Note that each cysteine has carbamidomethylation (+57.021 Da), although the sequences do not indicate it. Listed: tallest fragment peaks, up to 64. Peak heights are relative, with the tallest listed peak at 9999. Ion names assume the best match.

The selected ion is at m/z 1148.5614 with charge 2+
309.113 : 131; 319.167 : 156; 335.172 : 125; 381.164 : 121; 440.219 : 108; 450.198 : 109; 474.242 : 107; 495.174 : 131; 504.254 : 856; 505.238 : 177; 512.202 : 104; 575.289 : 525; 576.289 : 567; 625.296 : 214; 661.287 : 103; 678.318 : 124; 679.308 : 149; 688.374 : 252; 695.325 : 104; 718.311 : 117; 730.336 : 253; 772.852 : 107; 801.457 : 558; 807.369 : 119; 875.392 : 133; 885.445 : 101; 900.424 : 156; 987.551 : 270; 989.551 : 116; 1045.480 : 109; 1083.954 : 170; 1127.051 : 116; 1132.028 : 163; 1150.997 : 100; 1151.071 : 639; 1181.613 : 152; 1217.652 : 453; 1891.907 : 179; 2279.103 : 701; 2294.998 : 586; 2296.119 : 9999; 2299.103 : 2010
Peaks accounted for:
319.167  y(3) +SGR
504.254  y(5) +GQ
575.289  y(6) +A
688.374  y(7) +L
801.457  y(8) +L
987.551  y(10) +SV
1217.652  y(12) +TE
1891.907  y(18)
678.318  b(7)
474.242  b(5)-H2O
875.392  b(9)-H2O
2296.119  p
Best candidate: IGYASADQSWTESVLLAGQSGR
Match confidence: very likely, 90%
Other contenders: none
Calculated mass: 2295.1131 Da
Error: -2.1 ppm
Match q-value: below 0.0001
From protein: TonB-dependent outer membrane channel HutA (hutA, A0A0H3CA06)
Taxon: Caulobacter vibrioides
Observed mass: 2295.108 Da

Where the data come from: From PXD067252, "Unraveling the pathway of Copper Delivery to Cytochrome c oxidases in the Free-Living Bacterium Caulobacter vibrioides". The sample was sourced from Caulobacter vibrioides NA1000. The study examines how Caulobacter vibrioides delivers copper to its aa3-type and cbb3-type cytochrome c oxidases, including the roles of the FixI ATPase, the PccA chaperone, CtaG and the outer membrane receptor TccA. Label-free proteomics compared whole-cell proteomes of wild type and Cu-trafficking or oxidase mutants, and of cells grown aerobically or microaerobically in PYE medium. Sample details: strain: NA1000; material: whole cells. Proteolysis: trypsin. Acquired on timsTOF Pro.